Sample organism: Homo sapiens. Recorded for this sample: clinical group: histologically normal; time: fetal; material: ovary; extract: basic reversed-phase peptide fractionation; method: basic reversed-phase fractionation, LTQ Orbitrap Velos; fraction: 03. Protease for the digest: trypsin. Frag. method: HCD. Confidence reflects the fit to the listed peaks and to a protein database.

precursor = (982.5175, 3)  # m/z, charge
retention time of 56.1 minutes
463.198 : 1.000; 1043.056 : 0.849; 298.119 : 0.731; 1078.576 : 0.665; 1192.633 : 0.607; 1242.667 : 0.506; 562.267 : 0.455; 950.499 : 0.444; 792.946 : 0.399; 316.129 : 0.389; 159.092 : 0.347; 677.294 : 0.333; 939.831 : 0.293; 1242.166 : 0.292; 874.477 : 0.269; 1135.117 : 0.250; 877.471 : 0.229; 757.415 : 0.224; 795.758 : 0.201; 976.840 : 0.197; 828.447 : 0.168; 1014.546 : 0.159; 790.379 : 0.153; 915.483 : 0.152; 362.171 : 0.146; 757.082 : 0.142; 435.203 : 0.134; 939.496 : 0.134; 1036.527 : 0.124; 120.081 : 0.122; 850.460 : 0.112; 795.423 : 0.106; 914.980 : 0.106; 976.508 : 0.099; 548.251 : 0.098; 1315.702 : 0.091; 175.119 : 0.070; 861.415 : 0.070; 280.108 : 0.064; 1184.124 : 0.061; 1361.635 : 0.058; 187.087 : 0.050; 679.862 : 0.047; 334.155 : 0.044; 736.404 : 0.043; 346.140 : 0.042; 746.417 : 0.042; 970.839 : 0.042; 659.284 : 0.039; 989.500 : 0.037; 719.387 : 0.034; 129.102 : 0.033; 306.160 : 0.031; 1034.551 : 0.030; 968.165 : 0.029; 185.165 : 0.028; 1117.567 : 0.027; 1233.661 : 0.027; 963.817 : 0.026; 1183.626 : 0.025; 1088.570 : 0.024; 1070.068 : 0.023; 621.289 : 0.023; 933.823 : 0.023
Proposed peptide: [+42.0106]-SWFVDLAGKAEDLLNRVDQGAATALSR
Match confidence: near certain, 99%
Mods: acetylation on the N-terminus; Formula: C129H205N37O42; Monoisotopic mass: 2944.5043 Da; Error: +9.0 ppm; Share of listed intensity explained: 91%; Cleavages seen: 19 of 26; Organism: Homo sapiens
Peak labels:
463.198	b3
1043.056	y20++
298.119	b2-H2O
1078.576	y21++
1192.633	y23++
1242.667	y24++ iso1
562.267	b4
950.499	y18++
792.946	y15++
316.129	b2
159.092	immonium W
677.294	b5
939.831	y26+++ iso1
1242.166	y24++
874.477	y9
1135.117	y22++
877.471	y25+++
976.840	precursor-NH3+++
828.447	y24+++
1014.546	y19++
790.379	b6
915.483	y17++ iso1
362.171	internal FVD
435.203	a3
939.496	y26+++
1036.527	b18++
120.081	immonium F
850.460	y16++
914.980	y17++
976.508	precursor-H2O+++
548.251	internal WFVD
1315.702	y25++
175.119	y1
861.415	b7
1184.124	y23-NH3++
1361.635	b12
679.862	y13++
334.155	internal WF
736.404	y14++
746.417	y8
659.284	b5-H2O
989.500	y10
306.160	internal WF-CO
1034.551	y20-NH3++
1117.567	b10
1233.661	y24-NH3++
1183.626	y23-H2O++
1088.570	y11
1070.068	y21-NH3++